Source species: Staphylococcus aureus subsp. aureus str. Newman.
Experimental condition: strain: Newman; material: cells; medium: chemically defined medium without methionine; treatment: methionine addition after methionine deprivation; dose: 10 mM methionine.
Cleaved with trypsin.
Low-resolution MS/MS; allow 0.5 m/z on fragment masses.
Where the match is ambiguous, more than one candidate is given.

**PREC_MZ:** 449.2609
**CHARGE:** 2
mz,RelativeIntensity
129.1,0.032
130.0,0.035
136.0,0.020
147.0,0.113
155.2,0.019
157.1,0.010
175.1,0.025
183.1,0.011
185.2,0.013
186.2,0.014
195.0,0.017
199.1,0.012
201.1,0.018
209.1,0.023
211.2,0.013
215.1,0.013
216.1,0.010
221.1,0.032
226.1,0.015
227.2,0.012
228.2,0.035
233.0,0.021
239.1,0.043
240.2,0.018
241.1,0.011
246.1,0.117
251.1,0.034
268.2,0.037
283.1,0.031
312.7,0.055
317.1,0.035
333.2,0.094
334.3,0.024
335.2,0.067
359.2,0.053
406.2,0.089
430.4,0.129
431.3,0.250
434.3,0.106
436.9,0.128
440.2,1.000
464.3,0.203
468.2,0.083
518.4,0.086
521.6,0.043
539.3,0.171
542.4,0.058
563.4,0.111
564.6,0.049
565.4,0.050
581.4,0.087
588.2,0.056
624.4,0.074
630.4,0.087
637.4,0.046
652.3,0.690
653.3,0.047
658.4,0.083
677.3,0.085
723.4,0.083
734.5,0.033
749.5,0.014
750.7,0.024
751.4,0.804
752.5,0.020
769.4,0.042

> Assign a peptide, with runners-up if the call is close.
(pyro)-QRAEAIVK [0.98]

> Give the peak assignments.
y1-H2O (129.1), y1-NH3 (130.0), y1 (147.0), y2-H2O (228.2), y2 (246.1), b2-NH3 (251.1), b2 (268.2), y3 (359.2), y4 (430.4), precursor-H2O^2 (440.2), b4 (468.2), b5 (539.3), a6 (624.4), y6 (630.4), b6 (652.3), b6 13C (653.3), a7 (723.4), b7-NH3 (734.5), b7 (751.4), b7 13C (752.5), y7-NH3 (769.4)

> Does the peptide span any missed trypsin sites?
1, after R2.

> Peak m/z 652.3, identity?
Assignment for m/z 652.3: b6, i.e. the first 6 residues (QRAEAI), charge 1+.

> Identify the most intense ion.
The identity of the m/z 440.2 peak is precursor-H2O^2: the whole peptide after loss of water.

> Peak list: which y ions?
y1, y2, y3, y4 and y6.